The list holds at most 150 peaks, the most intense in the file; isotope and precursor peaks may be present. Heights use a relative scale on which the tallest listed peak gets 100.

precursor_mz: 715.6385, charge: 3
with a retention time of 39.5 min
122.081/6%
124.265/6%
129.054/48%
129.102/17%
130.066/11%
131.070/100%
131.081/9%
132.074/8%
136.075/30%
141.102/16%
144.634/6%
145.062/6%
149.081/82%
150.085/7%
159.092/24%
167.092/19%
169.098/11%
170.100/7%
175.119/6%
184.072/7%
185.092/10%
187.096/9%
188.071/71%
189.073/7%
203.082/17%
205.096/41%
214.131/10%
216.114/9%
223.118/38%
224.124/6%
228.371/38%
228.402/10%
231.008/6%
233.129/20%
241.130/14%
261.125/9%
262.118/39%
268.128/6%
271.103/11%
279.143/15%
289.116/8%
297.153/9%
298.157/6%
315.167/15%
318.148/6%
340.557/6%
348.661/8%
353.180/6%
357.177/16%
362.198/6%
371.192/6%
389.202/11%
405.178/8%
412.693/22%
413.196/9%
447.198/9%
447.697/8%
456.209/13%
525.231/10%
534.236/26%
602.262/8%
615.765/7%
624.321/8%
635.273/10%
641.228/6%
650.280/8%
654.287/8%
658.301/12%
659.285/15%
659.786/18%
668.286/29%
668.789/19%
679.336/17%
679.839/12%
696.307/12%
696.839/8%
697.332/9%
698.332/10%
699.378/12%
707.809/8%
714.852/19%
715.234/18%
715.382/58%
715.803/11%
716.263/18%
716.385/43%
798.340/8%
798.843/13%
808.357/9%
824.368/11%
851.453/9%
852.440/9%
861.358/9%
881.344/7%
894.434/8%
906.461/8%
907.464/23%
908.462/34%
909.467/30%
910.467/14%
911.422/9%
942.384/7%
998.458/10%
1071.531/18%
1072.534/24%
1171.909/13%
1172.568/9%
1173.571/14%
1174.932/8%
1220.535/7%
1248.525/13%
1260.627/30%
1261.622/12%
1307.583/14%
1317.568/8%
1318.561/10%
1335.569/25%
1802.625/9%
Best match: GRHGSGSGQSSSYSPYGSGSGW
Est. probability: 90%
Next best: none in contention
Mods: none; Elemental formula: C89H125N29O34; Error: -0.3 ppm; Cleavages seen: 10 of 21; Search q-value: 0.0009; Species: Homo sapiens; Neutral mass: 2143.894 Da; Order not shown by the fragments: G1-R2, H3-G8, S12-Y13, P15-Y16, G17-S20
Fragment assignments: 205.096 [y1], 262.118 [y2], 214.131 [b2], 696.307 [b8], 348.661 [b8++], 824.368 [b9], 412.693 [b9++], 911.422 [b10], 456.209 [b10++], 998.458 [b11], 1248.525 [b13], 1335.569 [b14], 668.286 [b14++], 798.340 [b16++], 942.384 [b20++], 167.092 [b3-H2O++], 447.198 [b10-H2O++], 534.236 [b12-H2O++], 615.765 [b13-H2O++], 1317.568 [b14-H2O], 1318.561 [b14-NH3], 659.285 [b14-H2O++], 659.786 [b14-NH3++], 707.809 [b15-H2O++], 861.358 [b18-H2O++], 1220.535 [a13], 289.116 [int. GSGS], 405.178 [int. SPYG], 136.075 [imm(Y)], 159.092 [imm(W)], 413.196 [b9++ M+1], 447.697 [b10-H2O++ M+1], 668.789 [b14++ M+1], 798.843 [b16++ M+1]

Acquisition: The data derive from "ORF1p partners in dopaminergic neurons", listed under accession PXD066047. Organisms in this study: Homo sapiens and Mus musculus. Experimental condition: material: differentiated dopaminergic neurons. Proteolysis was carried out with trypsin. The mass spectrometer used was Orbitrap Exploris 480, with HCD as the fragmentation method.